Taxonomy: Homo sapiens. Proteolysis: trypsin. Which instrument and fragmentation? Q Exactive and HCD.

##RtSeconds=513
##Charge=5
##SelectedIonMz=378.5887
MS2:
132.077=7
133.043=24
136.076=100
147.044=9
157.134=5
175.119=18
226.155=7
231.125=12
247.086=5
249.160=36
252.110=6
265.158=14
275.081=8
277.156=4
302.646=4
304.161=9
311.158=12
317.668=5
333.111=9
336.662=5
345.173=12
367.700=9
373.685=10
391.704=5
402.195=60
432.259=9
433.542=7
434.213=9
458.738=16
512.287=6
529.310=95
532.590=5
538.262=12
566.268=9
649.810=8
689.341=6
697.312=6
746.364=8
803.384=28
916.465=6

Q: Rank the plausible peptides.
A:
1. YIADKHNMLGGC[+57.0215]PKER, probability 99%

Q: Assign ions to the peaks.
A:
- 133.043: imm. C(cam)
- 136.076: imm. Y
- 175.119: y(1)
- 226.155: int PK
- 249.160: a(2)
- 252.110: int HN
- 265.158: y(4)^2+
- 275.081: int GGC[+57.0215]
- 277.156: b(2)
- 304.161: y(2)
- 336.662: y(5)-NH3^2+
- 345.173: y(5)^2+
- 373.685: y(6)^2+
- 402.195: y(7)^2+
- 432.259: y(3)
- 433.542: y(11)^3+
- 458.738: y(8)^2+
- 512.287: y(4)-NH3
- 529.310: y(4)
- 538.262: y(14)^3+
- 649.810: y(11)^2+
- 689.341: y(5)
- 746.364: y(6)
- 803.384: y(7)
- 916.465: y(8)

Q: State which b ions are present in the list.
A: b2.

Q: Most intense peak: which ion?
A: Identity of m/z 136.076: imm. Y - the immonium ion of tyrosine.

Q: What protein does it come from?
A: Glutathione S-transferase class-mu 26 kDa isozyme (P08515, Schistosoma japonicum), residues 74 to 89.